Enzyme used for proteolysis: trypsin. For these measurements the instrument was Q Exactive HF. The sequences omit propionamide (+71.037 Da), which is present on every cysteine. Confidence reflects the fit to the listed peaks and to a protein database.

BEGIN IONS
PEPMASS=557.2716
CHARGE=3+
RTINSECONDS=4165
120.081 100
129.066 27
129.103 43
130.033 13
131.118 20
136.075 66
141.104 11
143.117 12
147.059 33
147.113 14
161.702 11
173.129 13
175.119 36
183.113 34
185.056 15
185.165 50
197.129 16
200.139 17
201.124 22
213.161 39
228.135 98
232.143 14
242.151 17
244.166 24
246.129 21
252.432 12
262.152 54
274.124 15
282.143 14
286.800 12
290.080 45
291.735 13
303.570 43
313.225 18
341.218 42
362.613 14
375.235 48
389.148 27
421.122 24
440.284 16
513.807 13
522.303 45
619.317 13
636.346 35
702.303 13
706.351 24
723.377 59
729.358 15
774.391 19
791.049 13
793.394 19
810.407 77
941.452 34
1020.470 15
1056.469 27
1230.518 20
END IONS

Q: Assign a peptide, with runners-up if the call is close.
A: GAVLVCDMSSNFLSR (very high, 99%)

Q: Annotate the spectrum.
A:
120.081: F immonium
228.135: b3
810.407: y7
723.377: y6
262.152: y2
185.165: internal VL-CO
375.235: y3
290.080: internal CD
522.303: y4
341.218: b4
213.161: internal VL
175.119: y1
636.346: y5
183.113: internal LS-H2O
941.452: y8
129.066: b2
1056.469: y9
389.148: internal VCD
421.122: internal CDM
706.351: y6-NH3
201.124: internal LS
246.129: internal VC-CO
1230.518: y10
793.394: y7-NH3
313.225: a4
200.139: a3
440.284: b5
274.124: internal VC
729.358: b7
619.317: y5-NH3
173.129: internal LS-CO

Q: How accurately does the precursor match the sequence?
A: Compared with the calculated m/z (557.2727), the error amounts to -2.0 ppm.

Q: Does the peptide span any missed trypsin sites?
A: Zero.